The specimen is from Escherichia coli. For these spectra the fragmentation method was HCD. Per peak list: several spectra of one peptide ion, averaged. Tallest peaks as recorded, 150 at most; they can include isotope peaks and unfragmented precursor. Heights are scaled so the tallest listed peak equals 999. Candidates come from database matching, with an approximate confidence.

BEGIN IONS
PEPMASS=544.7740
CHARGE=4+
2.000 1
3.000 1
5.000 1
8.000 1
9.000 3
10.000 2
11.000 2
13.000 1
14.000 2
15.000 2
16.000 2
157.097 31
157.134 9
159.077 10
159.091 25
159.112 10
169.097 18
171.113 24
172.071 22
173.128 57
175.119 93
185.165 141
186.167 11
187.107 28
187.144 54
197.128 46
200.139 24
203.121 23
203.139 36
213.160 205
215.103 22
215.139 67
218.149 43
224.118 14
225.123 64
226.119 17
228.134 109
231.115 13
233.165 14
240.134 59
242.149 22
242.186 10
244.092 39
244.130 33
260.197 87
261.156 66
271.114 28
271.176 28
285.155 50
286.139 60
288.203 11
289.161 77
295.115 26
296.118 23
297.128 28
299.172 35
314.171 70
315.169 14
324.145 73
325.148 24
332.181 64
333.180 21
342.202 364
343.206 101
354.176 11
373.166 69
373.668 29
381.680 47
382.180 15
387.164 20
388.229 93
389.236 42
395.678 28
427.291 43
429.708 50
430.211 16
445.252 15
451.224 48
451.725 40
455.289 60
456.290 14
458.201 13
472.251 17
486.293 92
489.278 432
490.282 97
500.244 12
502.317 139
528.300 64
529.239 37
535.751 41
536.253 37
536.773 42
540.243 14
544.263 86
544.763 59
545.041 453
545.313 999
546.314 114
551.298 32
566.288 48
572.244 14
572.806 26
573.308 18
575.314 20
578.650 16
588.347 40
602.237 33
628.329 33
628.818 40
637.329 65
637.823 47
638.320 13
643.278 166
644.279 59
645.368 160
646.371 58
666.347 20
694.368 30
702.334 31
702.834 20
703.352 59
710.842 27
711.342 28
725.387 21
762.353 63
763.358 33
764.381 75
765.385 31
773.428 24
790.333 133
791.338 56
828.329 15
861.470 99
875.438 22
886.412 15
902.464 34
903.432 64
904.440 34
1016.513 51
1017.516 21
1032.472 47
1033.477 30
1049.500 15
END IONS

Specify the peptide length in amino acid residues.
Length: 19 residues.

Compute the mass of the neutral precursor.
The calculation (m/z − 1.00728) × 4 returns 2175.067 Da.

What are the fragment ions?
a2 at 159.077, y1 at 175.119, internal QGV at 285.155, y2 at 289.161, internal TVN at 315.169, b7-NH3^2+ at 387.164, y3 at 388.229, y3 isotope at 389.236, b7^2+ at 395.678, a4 at 430.211, b4 at 458.201, y4-NH3 at 472.251, y4 at 489.278, y4 isotope at 490.282, y9-NH3^2+ at 500.244, b5 at 529.239, y10^2+ at 572.806, y10^2+ isotope at 573.308, y5 at 588.347, y11^2+ at 637.329, y11^2+ isotope at 637.823, y11^2+ 2nd isotope at 638.320, b6 at 643.278, b6 isotope at 644.279, y6 at 645.368, y6 isotope at 646.371, b12^2+ at 702.334, b12^2+ isotope at 702.834, y7 at 773.428, a8 at 875.438, b8-NH3 at 886.412, y8 at 902.464, b8 at 903.432, b8 isotope at 904.440, y9 at 1016.513, y9 isotope at 1017.516, b9 at 1032.472, b9 isotope at 1033.477

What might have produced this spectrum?
ADRDANFIEKNEQGVTVNR
Probability correct: 0.99